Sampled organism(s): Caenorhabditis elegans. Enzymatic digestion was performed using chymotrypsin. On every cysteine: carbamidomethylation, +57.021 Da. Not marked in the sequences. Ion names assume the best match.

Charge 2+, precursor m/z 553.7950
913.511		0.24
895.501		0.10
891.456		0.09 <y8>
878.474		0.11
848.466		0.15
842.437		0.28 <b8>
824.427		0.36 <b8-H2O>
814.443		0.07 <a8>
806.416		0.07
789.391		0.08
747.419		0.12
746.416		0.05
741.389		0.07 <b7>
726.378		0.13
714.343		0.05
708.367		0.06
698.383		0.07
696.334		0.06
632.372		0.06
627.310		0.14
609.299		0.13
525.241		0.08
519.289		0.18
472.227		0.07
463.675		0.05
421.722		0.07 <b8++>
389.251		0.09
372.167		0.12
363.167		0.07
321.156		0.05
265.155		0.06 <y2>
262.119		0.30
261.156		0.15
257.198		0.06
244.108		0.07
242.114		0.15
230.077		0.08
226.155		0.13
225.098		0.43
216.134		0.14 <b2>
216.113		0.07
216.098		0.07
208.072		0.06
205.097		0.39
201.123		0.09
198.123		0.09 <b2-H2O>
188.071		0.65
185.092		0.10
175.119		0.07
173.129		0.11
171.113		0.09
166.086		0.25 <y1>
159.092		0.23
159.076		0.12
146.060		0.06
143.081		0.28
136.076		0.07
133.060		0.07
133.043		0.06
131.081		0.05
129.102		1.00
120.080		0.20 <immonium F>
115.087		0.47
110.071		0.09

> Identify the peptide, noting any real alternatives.
KSPKGENTVF - 99%

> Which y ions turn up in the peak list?
y1, y2 and y8.

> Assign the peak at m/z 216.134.
Peak at m/z 216.134, assigned b2: the first 2 residues (KS), charge 1+.

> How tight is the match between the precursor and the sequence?
Theoretical m/z 553.7957; mass error -1.2 ppm.

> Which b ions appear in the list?
b2, b7 and b8.